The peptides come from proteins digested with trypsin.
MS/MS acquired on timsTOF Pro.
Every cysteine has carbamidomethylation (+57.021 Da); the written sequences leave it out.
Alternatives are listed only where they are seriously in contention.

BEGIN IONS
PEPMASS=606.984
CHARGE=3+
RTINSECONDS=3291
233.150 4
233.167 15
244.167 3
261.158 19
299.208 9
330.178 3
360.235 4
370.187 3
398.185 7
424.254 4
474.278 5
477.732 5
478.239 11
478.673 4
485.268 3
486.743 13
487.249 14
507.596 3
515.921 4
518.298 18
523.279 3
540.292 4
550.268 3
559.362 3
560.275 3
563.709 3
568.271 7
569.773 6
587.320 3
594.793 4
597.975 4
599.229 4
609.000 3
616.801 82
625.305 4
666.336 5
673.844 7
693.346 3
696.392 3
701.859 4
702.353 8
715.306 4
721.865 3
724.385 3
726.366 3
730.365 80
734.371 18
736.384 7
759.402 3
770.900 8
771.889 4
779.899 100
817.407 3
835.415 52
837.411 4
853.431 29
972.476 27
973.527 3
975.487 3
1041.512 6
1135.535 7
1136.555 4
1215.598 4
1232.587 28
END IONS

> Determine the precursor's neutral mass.
1817.930 Da, from (m/z − 1.00728) × 3.

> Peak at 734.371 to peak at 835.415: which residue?
The difference is 101.044, which corresponds to threonine (T), residue mass 101.048.

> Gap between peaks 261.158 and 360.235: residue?
Delta = 99.077; match: valine (V) (residue mass 99.068).

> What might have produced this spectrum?
IFVGGLPYHTTDETLR - secure, 99%

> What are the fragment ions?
[(518.298, "y4"), (734.371, "y6"), (835.415, "y7"), (972.476, "y8"), (486.743, "y8++"), (1135.535, "y9"), (568.271, "y9++"), (1232.587, "y10"), (616.801, "y10++"), (701.859, "y12++"), (730.365, "y13++"), (487.249, "y13+++"), (779.899, "y14++"), (853.431, "y15++"), (261.158, "b2"), (360.235, "b3"), (474.278, "b5"), (817.407, "y7-H2O"), (477.732, "y8-H2O++"), (693.346, "y12-NH3++"), (770.900, "y14-H2O++"), (233.167, "a2"), (398.185, "internal PYH"), (715.306, "internal PYHTTD")]